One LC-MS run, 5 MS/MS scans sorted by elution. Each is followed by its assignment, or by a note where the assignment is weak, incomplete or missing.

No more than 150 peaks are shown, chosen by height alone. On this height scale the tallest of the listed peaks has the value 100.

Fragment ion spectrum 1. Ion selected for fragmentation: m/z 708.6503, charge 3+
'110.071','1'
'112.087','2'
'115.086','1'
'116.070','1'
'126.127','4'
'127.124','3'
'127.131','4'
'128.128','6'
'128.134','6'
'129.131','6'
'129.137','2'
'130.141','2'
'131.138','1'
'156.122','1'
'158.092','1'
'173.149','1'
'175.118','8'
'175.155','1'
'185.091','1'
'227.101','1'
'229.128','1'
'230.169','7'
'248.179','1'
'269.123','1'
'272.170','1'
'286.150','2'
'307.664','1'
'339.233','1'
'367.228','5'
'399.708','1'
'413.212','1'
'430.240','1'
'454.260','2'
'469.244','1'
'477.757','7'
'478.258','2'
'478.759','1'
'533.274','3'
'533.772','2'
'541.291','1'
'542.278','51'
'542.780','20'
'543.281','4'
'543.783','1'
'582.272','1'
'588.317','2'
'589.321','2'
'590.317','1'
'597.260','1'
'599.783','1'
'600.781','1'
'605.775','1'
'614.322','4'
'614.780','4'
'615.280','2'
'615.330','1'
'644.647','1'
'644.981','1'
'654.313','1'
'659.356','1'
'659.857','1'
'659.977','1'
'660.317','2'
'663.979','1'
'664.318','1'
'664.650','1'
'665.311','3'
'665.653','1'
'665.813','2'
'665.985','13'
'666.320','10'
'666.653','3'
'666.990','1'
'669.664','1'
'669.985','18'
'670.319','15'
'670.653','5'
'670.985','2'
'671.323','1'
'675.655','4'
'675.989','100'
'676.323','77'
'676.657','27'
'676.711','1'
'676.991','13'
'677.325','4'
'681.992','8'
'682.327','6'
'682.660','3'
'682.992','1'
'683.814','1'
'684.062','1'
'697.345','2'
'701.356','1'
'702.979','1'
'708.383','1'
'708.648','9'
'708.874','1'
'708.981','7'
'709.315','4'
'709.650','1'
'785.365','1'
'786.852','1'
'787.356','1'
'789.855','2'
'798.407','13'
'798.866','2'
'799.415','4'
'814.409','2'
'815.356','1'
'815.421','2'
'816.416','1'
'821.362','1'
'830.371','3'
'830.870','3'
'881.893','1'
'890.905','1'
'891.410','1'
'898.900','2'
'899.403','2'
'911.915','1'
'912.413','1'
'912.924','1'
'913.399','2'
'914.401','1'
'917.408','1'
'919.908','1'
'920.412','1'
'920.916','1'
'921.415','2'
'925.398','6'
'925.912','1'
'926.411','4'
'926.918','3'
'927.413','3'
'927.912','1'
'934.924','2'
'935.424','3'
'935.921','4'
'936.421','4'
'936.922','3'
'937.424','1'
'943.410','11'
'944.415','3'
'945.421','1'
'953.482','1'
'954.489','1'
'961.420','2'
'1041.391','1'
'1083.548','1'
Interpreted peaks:
ion	m/z
y1	175.118
y4	430.240
y6	614.322
y6^2+	307.664
y7	701.356
y8	798.407
y8^2+	399.708
y9^2+	477.757
y10	1083.548
y10^2+	542.278
y12^2+	665.311
b1	367.228
b2	454.260
b3	541.291
b7	1041.391
y1-NH3	158.092
y2-NH3	229.128
y4-NH3	413.212
y9-NH3^2+	469.244
y10-H2O^2+	533.274
y15-H3PO4^2+	786.852
y16-H3PO4^2+	830.371
b5-H3PO4	697.345
b7-H3PO4	943.410
b9-H3PO4^2+	614.780
b13-H3PO4^2+	798.866
b15-H3PO4^2+	890.905
a1	339.233
parent-H3PO4^3+	675.989
parent-NH3^3+	702.979
parent^3+	708.648
internal-PS	185.091
internal-ER	286.150
immonium H	110.071
immonium R-NH3	112.087
cleaved tag	230.169
tag reporter	126.127
tag reporter	127.124
tag reporter	127.131
tag reporter	128.128
tag reporter	128.134
tag reporter	129.131
tag reporter	129.137
tag reporter	130.141
tag reporter	131.138
y9^2+ 13C	478.258
y9^2+ 13C2	478.759
y10-H2O^2+ 13C	533.772
y10^2+ 13C	542.780
y10^2+ 13C2	543.281
y10^2+ 13C3	543.783
b9-H3PO4^2+ 13C	615.280
y6 13C	615.330
y12^2+ 13C	665.813
parent-H3PO4^3+ 13C	676.323
parent-H3PO4^3+ 13C2	676.657
parent-H3PO4^3+ 13C3	676.991
parent^3+ 13C	708.981
parent^3+ 13C2	709.315
parent^3+ 13C3	709.650
y15-H3PO4^2+ 13C	787.356
y8 13C	799.415
y16-H3PO4^2+ 13C	830.870
b15-H3PO4^2+ 13C	891.410
b7-H3PO4 13C	944.415
b7-H3PO4 13C2	945.421
Candidate: (+229.16)-HSSS(+79.97)SMDERPSPSPSAR (confidence 50%) or (+229.16)-HSSSS(+79.97)MDERPSPSPSAR (confidence 40%) or (+229.16)-HSS(+79.97)SSMDERPSPSPSAR (confidence 5%)
Measured neutral mass: 2122.929 Da

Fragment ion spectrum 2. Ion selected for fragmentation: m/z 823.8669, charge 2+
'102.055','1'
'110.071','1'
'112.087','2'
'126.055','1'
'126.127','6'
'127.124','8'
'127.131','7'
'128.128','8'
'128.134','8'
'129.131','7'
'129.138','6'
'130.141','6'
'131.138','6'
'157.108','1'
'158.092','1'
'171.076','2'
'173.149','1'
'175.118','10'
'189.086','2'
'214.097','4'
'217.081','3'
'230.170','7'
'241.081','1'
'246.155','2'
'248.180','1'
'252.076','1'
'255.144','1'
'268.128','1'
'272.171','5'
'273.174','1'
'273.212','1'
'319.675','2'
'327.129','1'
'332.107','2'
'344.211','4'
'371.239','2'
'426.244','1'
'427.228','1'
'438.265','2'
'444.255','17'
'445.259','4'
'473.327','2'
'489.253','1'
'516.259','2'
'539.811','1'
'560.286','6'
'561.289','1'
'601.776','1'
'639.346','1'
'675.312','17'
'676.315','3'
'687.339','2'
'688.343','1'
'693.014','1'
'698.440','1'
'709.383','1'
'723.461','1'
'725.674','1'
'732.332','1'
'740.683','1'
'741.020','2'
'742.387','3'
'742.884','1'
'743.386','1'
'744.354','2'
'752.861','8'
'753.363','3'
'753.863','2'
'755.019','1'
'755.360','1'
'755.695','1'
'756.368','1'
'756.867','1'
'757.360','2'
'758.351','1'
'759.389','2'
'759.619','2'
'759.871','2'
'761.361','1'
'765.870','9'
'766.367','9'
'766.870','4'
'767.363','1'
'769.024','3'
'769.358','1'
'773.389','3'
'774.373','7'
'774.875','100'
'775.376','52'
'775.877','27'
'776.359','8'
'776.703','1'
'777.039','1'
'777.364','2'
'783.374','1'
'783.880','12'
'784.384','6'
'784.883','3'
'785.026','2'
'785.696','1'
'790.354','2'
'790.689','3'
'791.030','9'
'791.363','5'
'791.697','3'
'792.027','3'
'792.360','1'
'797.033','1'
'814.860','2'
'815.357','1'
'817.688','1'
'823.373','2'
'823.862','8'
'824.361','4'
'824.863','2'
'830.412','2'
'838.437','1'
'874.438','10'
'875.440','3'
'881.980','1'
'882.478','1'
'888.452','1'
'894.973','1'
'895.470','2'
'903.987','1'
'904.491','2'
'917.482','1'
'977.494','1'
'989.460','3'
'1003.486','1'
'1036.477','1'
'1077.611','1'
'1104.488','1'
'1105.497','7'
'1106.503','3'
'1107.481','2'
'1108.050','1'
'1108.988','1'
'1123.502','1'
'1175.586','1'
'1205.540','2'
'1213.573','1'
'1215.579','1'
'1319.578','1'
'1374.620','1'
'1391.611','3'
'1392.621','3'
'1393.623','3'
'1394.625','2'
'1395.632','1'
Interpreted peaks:
ion	m/z
y1	175.118
y2	246.155
y4	444.255
b1	344.211
b3	560.286
b4	675.312
b5	776.359
b7	1036.477
y1-H2O	157.108
y1-NH3	158.092
y4-H2O	426.244
y4-NH3	427.228
y7-H3PO4	773.389
y8-H3PO4	874.438
y9-H3PO4	989.460
y10-H3PO4	1104.488
y11-H3PO4	1205.540
b5-H2O	758.351
b8-H3PO4	1105.497
b11-H3PO4	1374.620
parent-H3PO4^2+	774.875
parent-H2O^2+	814.860
parent^2+	823.862
internal-TD-CO	189.086
internal-TD	217.081
internal-TDD	332.107
immonium R-NH3	112.087
cleaved tag	230.170
tag reporter	126.127
tag reporter	127.124
tag reporter	127.131
tag reporter	128.128
tag reporter	128.134
tag reporter	129.131
tag reporter	129.138
tag reporter	130.141
tag reporter	131.138
y4 13C	445.259
b3 13C	561.289
b4 13C	676.315
parent-H3PO4^2+ 13C	775.376
parent-H3PO4^2+ 13C2	775.877
b5 13C	777.364
parent-H2O^2+ 13C	815.357
parent^2+ 13C	824.361
parent^2+ 13C2	824.863
y8-H3PO4 13C	875.440
b8-H3PO4 13C	1106.503
Candidate: (+229.16)-NTDDTPYS(+79.97)PTAR (confidence 99%)
Explained intensity: 65% | Measured neutral mass: 1645.719 Da

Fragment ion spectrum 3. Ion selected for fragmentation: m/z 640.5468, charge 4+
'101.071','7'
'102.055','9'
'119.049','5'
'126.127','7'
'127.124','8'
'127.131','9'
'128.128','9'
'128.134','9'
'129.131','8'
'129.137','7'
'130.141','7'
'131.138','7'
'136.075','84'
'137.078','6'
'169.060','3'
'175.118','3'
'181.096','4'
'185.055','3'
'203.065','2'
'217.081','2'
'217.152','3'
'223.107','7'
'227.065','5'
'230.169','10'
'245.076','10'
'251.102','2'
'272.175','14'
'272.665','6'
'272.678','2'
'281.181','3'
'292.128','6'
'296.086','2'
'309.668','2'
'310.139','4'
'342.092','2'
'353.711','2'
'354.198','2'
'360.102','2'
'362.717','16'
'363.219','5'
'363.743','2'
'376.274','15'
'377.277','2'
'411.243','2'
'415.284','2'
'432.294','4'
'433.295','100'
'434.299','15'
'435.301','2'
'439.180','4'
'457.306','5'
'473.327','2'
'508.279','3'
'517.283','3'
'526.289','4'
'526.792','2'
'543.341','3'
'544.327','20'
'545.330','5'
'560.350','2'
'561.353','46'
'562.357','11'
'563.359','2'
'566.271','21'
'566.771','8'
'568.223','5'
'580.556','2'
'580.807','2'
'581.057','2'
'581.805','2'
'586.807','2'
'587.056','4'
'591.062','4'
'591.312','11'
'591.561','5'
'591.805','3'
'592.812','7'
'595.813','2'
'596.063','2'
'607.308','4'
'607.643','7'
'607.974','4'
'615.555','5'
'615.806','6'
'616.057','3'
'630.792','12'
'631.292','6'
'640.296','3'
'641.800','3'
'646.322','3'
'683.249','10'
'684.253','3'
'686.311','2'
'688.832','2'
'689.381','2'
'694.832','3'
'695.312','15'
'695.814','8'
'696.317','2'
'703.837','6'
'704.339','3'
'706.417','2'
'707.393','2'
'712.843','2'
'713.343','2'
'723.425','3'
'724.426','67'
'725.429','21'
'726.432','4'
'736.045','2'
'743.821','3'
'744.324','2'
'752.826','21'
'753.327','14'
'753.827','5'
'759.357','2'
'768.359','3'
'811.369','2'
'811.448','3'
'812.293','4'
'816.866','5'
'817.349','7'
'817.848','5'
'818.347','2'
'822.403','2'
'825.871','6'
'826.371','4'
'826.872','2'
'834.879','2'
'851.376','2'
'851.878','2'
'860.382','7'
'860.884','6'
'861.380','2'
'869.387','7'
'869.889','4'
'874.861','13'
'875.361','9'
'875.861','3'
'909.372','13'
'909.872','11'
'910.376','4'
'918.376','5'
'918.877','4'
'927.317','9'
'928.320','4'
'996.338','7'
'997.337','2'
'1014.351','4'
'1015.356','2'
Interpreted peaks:
ion	m/z
y1	376.274
y2	433.295
y2^2+	217.152
y3	561.353
y3^2+	281.181
y5	811.448
y13^2+	869.387
b2	457.306
b5	822.403
b8^2+	566.271
b9^2+	630.792
b10^2+	695.312
b11^2+	752.826
b12^2+	817.349
b13^2+	874.861
b14^2+	918.376
y2-H2O	415.284
y3-H2O	543.341
y3-NH3	544.327
y3-NH3^2+	272.665
y4-NH3	707.393
y4-NH3^2+	354.198
y13-H2O^2+	860.382
b6-H3PO4^2+	411.243
b8-H3PO4^2+	517.283
b9-H3PO4^2+	581.805
b10-H3PO4^2+	646.322
b10-H2O^2+	686.311
b11-H3PO4^2+	703.837
b11-H2O^2+	743.821
b12-H3PO4^2+	768.359
b13-H3PO4^2+	825.871
b14-H2O^2+	909.372
internal-DS-H2O	185.055
internal-DS	203.065
internal-DE-CO	217.081
internal-SY-CO	223.107
internal-DE-H2O	227.065
internal-DE	245.076
internal-SY	251.102
internal-YQ	292.128
internal-PPD	310.139
internal-DED-H2O	342.092
internal-DED	360.102
internal-PPDE	439.180
internal-PPDEE	568.223
internal-PPDEED	683.249
immonium Q	101.071
immonium E	102.055
immonium Y	136.075
cleaved tag	230.169
tag reporter	126.127
tag reporter	127.124
tag reporter	127.131
tag reporter	128.128
tag reporter	128.134
tag reporter	129.131
tag reporter	129.137
tag reporter	130.141
tag reporter	131.138
immonium Y 13C	137.078
y1 13C	377.277
y2 13C	434.299
y2 13C2	435.301
y3-NH3 13C	545.330
y3 13C	562.357
y3 13C2	563.359
b8^2+ 13C	566.771
b9^2+ 13C	631.292
internal-PPDEED 13C	684.253
b10^2+ 13C	695.814
b10^2+ 13C2	696.317
b11-H3PO4^2+ 13C	704.339
b11-H2O^2+ 13C	744.324
b11^2+ 13C	753.327
b11^2+ 13C2	753.827
b12^2+ 13C	817.848
b12^2+ 13C2	818.347
b13-H3PO4^2+ 13C	826.371
b13-H3PO4^2+ 13C2	826.872
y13-H2O^2+ 13C	860.884
y13-H2O^2+ 13C2	861.380
y13^2+ 13C	869.889
b13^2+ 13C	875.361
b13^2+ 13C2	875.861
b14-H2O^2+ 13C	909.872
b14-H2O^2+ 13C2	910.376
b14^2+ 13C	918.877
Candidate: (+229.16)-ARPST(+79.97)PPDEEDEDSYQGK(+229.16) (confidence 70%) or (+229.16)-ARPS(+79.97)TPPDEEDEDSYQGK(+229.16) (confidence 30%)
Measured neutral mass: 2558.158 Da

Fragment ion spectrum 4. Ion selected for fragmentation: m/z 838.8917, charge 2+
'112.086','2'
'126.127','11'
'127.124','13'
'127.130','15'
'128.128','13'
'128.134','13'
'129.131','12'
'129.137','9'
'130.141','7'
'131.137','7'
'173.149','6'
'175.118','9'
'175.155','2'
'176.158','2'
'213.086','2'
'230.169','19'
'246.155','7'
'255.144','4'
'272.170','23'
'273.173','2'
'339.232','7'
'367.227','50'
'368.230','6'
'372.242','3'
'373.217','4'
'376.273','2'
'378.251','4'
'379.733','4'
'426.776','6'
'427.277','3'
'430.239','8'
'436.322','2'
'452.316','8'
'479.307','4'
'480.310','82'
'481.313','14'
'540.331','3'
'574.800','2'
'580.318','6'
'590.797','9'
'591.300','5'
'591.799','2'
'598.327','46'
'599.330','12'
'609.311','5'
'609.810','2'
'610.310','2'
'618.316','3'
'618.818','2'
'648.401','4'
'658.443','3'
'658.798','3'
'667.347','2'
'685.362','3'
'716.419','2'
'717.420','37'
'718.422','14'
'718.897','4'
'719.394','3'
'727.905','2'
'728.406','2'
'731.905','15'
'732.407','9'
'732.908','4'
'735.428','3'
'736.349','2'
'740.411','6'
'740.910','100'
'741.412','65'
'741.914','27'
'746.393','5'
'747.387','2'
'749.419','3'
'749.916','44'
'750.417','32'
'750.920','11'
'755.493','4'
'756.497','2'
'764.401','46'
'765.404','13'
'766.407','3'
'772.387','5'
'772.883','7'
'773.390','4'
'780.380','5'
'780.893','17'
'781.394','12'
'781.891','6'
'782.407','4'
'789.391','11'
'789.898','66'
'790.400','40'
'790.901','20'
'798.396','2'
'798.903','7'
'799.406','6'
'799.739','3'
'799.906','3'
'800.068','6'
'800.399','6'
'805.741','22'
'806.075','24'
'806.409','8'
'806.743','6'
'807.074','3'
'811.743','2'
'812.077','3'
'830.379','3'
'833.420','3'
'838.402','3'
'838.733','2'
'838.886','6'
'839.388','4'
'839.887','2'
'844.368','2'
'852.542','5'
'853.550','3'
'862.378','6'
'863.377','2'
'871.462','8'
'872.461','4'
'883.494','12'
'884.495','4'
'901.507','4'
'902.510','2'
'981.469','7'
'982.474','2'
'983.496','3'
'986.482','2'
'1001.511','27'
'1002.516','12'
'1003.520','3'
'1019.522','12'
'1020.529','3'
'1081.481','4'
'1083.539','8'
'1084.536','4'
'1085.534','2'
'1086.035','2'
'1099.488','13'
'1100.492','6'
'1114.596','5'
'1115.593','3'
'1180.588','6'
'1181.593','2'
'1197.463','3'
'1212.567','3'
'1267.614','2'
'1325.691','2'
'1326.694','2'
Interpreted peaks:
ion	m/z
y1	175.118
y2	272.170
y3	373.217
y4	430.239
y6	598.327
y8	862.378
y11	1197.463
b1	367.227
b2	480.310
b4	648.401
y2-NH3	255.144
y6-H2O	580.318
y7-H3PO4	667.347
y8-H3PO4	764.401
y8-H2O	844.368
y11-H3PO4	1099.488
y12-H3PO4	1212.567
b5-H3PO4	717.420
b7-H3PO4	981.469
a1	339.232
a2	452.316
parent-H3PO4^2+	789.898
parent-NH3^2+	830.379
parent^2+	838.886
immonium R-NH3	112.086
cleaved tag	230.169
tag reporter	126.127
tag reporter	127.124
tag reporter	127.130
tag reporter	128.128
tag reporter	128.134
tag reporter	129.131
tag reporter	129.137
tag reporter	130.141
tag reporter	131.137
y2 13C	273.173
b1 13C	368.230
b2 13C	481.313
y6 13C	599.330
b5-H3PO4 13C	718.422
y8-H3PO4 13C	765.404
y8-H3PO4 13C2	766.407
parent-H3PO4^2+ 13C	790.400
parent-H3PO4^2+ 13C2	790.901
parent^2+ 13C	839.388
parent^2+ 13C2	839.887
y8 13C	863.377
b7-H3PO4 13C	982.474
y11-H3PO4 13C	1100.492
Candidate: (+229.16)-HLPAS(+79.97)PS(+79.97)PAGTPR (confidence 99%)
Explained intensity: 48% | Measured neutral mass: 1675.769 Da

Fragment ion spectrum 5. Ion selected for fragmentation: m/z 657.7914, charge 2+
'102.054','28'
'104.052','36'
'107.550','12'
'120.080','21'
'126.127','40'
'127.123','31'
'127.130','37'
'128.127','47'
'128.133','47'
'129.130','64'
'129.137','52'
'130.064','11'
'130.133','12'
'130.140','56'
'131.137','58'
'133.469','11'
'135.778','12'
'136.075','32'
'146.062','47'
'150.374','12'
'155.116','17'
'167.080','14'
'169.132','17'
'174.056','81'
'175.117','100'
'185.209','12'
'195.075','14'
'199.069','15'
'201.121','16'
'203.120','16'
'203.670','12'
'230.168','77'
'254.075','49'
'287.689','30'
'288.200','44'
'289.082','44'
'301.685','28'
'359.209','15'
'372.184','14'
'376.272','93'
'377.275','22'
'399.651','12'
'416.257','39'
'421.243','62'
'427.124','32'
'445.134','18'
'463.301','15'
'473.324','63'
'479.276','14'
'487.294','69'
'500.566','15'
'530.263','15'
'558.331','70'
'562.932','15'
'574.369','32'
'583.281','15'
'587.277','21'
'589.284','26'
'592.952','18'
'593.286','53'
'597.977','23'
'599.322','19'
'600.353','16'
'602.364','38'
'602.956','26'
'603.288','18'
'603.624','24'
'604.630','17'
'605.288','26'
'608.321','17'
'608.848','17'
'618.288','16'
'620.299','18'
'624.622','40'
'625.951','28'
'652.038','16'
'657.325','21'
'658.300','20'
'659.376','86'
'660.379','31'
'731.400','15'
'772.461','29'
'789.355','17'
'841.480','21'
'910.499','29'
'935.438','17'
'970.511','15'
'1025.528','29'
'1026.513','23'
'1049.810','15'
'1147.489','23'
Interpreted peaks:
ion	m/z
y1	175.117
y2	288.200
y3	416.257
y4	487.294
y5	558.331
y7	772.461
b1	174.056
b2	289.082
y8-H3PO4	841.480
y8-H3PO4^2+	421.243
b4-H3PO4	445.134
a1	146.062
internal-TAAQ	372.184
immonium M	104.052
tag reporter	126.127
tag reporter	127.123
tag reporter	127.130
tag reporter	128.127
tag reporter	128.133
tag reporter	129.130
tag reporter	129.137
tag reporter	130.133
tag reporter	130.140
tag reporter	131.137
Candidate: (+42.01)-MDSS(+79.97)LTAAQIR (confidence 98%)
Explained intensity: 41% | Measured neutral mass: 1313.568 Da

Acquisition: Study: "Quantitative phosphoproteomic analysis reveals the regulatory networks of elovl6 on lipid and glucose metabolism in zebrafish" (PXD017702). Sample: Danio rerio. The sample: material: liver; extract: IMAC phosphopeptide enrichment; tmt mix: wild type and elovl6 knockout livers. Protein cleavage by trypsin. Instrument: Q Exactive Plus; fragmentation: HCD.